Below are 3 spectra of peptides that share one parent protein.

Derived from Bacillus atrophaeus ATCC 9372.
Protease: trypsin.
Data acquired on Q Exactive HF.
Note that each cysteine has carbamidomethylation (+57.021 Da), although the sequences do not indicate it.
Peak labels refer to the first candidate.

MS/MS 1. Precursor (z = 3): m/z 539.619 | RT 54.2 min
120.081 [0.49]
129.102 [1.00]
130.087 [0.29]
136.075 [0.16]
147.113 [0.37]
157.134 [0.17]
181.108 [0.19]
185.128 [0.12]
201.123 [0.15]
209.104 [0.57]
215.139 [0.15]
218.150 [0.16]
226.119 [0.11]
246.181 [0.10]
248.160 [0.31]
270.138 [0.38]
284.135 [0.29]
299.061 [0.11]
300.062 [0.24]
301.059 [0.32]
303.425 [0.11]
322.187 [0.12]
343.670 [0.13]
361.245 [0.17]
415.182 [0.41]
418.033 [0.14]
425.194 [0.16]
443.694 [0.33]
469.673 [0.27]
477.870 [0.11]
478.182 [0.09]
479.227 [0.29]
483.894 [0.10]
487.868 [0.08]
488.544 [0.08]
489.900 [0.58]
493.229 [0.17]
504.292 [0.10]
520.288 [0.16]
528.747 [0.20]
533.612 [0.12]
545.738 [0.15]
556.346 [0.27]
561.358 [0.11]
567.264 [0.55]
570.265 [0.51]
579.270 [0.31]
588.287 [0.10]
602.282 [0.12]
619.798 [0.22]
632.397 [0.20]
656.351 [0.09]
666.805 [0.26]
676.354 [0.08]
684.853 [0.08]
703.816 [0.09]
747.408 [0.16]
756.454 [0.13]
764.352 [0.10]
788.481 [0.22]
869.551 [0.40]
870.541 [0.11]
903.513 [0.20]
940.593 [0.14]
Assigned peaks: 147.113: y(1) +K, 248.160: y(2) +T, 361.245: y(3) +L, 561.358: y(5) +TV, 632.397: y(6) +A, 788.481: y(8) +GV, 903.513: y(9) +D, 567.264: b(5), 284.135: b(5)++, 415.182: b(7)++ +FD, 443.694: b(8)++ +G, 493.229: b(9)++ +V, 528.747: b(10)++ +A, 579.270: b(11)++ +T, 129.102: y(1)-H2O, 130.087: y(1)-NH3, 570.265: b(11)-H2O++, 619.798: b(12)-H2O++, 533.612: precursor-H2O+++, 120.081: imm F
Best hit: SREGHFDGVATVLTK (99%)

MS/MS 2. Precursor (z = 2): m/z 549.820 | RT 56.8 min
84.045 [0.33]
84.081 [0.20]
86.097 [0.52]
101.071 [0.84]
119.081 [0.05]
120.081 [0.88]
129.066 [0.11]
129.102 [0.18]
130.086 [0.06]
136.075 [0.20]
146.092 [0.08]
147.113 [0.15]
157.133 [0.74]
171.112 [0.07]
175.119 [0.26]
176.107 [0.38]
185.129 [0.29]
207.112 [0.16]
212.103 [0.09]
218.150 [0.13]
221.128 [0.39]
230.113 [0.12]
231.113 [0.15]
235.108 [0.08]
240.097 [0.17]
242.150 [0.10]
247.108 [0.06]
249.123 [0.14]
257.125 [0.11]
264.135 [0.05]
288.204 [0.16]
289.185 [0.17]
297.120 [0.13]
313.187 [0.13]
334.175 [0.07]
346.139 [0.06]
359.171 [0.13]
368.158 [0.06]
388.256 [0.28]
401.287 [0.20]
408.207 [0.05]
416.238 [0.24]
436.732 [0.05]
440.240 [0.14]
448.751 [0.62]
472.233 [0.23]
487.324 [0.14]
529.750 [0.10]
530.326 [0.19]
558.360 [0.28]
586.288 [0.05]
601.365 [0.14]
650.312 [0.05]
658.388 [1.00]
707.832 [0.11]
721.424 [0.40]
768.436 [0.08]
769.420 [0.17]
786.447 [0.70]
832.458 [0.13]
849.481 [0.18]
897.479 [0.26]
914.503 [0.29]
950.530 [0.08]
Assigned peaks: 175.119: y(1) +R, 288.204: y(2) +I, 401.287: y(3) +L, 530.326: y(4) +E, 601.365: y(5) +A, 658.388: y(6) +G, 786.447: y(7) +Q, 914.503: y(8) +Q, 185.129: b(2) +AL, 313.187: b(3) +Q, 768.436: y(7)-H2O, 769.420: y(7)-NH3, 897.479: y(8)-NH3, 448.751: y(8)-H2O++, 157.133: a(2), 129.066: int(GA), 242.150: int(LQ), 257.125: int(QQ), 84.045: imm E-H2O, 86.097: imm L/I, 101.071: imm Q
Best hit: ALQQGAELIR (90%)
Further peaks fit a co-eluting peptide: FTQYAVVAAK, charge 2, m/z 549.30; its peaks: 147.113: y(1), 218.150: y(2), 249.123: b(2), 289.185: y(3), 388.256: y(4), 487.324: y(5), 558.360: y(6), 721.424: y(7), 849.481: y(8), 950.530: y(9)

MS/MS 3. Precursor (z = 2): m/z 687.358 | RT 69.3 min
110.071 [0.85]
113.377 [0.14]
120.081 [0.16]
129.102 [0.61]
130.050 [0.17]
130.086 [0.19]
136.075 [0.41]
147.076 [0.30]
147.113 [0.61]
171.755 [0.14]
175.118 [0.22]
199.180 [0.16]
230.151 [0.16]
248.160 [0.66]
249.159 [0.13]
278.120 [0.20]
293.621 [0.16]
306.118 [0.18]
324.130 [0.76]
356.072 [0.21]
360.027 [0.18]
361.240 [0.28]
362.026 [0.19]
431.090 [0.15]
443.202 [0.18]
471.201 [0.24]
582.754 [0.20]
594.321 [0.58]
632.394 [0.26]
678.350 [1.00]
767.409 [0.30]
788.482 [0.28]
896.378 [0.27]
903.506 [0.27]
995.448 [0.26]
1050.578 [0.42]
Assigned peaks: 147.113: y(1) +K, 248.160: y(2) +T, 361.240: y(3) +L, 632.394: y(6) +ATV, 788.482: y(8) +GV, 903.506: y(9) +D, 1050.578: y(10) +F, 594.321: y(11)++ +H, 324.130: b(3) +EGH, 471.201: b(4) +F, 129.102: y(1)-H2O, 130.086: y(1)-NH3, 230.151: y(2)-H2O, 306.118: b(3)-H2O, 896.378: b(9)-H2O, 995.448: b(10)-H2O, 443.202: a(4), 678.350: precursor-H2O++, 110.071: imm H, 120.081: imm F
Best hit: EGHFDGVATVLTK (99%)

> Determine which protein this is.
Pantothenate synthetase (panC, A0ABM5LXR5).

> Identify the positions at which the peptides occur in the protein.
SREGHFDGVATVLTK (120-134), EGHFDGVATVLTK (122-134), ALQQGAELIR (205-214).

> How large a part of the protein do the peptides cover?
covered=25; length=286 residues; coverage=9%